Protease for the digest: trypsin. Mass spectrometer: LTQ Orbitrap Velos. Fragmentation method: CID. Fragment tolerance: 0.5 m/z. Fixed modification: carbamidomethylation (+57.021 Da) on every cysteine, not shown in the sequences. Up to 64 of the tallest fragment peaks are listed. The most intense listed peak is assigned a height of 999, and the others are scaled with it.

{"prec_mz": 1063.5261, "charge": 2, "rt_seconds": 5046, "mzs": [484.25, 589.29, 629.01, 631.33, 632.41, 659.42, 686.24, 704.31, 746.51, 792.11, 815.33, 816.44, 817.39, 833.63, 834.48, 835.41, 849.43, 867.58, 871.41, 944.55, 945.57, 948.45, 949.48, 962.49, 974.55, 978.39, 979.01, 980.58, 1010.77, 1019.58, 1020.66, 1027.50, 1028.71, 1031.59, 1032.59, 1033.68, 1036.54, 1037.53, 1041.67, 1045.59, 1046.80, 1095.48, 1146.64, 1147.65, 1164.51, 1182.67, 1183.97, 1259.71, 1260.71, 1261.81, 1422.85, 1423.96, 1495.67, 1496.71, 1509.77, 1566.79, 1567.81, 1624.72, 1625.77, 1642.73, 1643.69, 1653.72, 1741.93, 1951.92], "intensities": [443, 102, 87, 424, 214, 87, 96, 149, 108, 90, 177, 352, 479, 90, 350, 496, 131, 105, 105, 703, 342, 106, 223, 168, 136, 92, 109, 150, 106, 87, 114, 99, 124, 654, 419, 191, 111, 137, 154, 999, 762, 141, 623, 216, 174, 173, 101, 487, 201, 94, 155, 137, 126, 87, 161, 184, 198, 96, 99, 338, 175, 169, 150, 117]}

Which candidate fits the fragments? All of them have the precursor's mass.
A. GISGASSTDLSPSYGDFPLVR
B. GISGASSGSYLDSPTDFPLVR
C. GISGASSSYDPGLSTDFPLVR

Option: B; peptide: GISGASSGSYLDSPTDFPLVR.

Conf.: 99%
Matched peaks:
ion	m/z
y4	484.25
a8	589.29
y5	631.33
y5 isotope	632.41
b9-H2O	686.24
b9	704.31
y6	746.51
b10-H2O	849.43
y16 2+	871.41
y8	944.55
y8 isotope	945.57
b11-H2O	962.49
b11	980.58
y9	1031.59
y9 isotope	1032.59
b12	1095.48
y10	1146.64
y10 isotope	1147.65
b13-H2O	1164.51
b13	1182.67
y11	1259.71
y11 isotope	1260.71
y12	1422.85
y12 isotope	1423.96
b16	1495.67
b16 isotope	1496.71
y13	1509.77
y14	1566.79
y14 isotope	1567.81
b17-H2O	1624.72
b17-H2O isotope	1625.77
b17	1642.73
b17 isotope	1643.69
y15	1653.72
b20	1951.92